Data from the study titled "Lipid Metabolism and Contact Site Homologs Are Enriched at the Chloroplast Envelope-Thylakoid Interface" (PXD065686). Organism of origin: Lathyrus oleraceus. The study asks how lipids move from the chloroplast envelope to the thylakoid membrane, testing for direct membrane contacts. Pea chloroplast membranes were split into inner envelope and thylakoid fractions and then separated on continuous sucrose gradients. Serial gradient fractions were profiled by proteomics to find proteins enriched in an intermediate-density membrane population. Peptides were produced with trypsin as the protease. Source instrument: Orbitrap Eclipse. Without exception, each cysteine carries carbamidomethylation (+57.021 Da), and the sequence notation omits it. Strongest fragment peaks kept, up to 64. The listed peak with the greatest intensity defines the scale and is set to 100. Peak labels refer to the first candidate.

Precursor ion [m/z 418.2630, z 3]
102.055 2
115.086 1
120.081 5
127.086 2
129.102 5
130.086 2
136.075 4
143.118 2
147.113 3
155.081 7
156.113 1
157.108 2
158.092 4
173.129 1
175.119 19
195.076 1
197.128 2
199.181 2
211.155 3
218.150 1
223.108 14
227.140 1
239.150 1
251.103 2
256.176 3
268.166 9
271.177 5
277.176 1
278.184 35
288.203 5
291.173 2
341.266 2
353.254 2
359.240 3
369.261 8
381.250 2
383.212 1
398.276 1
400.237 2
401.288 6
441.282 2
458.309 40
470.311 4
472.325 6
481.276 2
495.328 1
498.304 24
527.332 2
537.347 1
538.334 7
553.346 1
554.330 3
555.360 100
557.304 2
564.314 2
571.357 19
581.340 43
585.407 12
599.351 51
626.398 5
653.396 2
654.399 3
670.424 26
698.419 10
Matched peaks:
555.36,y5
599.35,b5
581.34,b5-H2O
458.31,y4
278.18,y5²⁺
670.42,a6
498.30,b4
175.12,y1
571.36,a5
698.42,b6
268.17,internal-PGL
369.26,b3
538.33,y5-NH3
155.08,internal-PG
401.29,y3
120.08,b2-NH3²⁺
288.20,y2
271.18,y2-NH3
470.31,a4
158.09,y1-NH3
256.18,b2
291.17,b5-H2O²⁺
381.25,internal-PGLL
481.28,b4-NH3
441.28,y4-NH3
197.13,internal-VP
341.27,a3
102.06,E immonium
157.11,y1-H2O
127.09,internal-PG-CO
239.15,b2-NH3
Peptide: RVLETVPGLLR
Reliability: 99%
Modifications: none; Molecular formula: C56H101N17O15; Calculated mass: 1251.7663 Da; Backbone bonds with an ion: 9 of 10; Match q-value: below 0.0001; Taxon: Pisum sativum; Neutral mass: 1251.767 Da